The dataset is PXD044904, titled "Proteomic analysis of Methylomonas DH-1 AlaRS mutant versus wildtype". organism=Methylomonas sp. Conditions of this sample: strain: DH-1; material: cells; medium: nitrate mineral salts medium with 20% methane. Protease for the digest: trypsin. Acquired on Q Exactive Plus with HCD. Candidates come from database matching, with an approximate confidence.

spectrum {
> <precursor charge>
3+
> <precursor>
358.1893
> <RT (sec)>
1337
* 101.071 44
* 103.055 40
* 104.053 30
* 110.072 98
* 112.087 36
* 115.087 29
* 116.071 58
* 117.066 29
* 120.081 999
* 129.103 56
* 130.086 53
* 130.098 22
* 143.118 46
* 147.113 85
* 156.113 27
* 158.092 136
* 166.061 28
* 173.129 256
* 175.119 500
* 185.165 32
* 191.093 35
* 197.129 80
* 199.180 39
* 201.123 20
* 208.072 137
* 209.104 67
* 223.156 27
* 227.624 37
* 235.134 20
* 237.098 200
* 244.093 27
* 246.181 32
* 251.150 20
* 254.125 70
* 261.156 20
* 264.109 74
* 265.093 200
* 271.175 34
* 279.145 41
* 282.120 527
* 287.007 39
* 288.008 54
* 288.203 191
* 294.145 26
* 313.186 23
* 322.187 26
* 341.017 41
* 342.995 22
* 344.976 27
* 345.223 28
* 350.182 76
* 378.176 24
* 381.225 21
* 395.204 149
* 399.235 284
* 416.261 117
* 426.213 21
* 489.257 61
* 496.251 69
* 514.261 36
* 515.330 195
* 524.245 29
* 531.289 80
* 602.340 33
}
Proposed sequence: (cam)-SHIFDQLR
Assignment confidence: toss-up
Not ruled out: SH(cam)IFDQLR (long shot)
The doubt is over which residue is modified.
Observed mass: 1071.546 Da
Assignments for the first candidate: 175.12 y1; 288.20 y2; 416.26 y3; 531.29 y4; 282.12 b2; 395.20 b3; 158.09 y1-NH3; 271.18 y2-NH3; 399.24 y3-NH3; 514.26 y4-NH3; 264.11 b2-H2O; 117.07 a1; 254.13 a2; 223.16 internal HI-CO; 244.09 internal DQ; 251.15 internal HI; 101.07 imm(Q); 110.07 imm(H); 112.09 imm(R-NH3); 120.08 imm(F)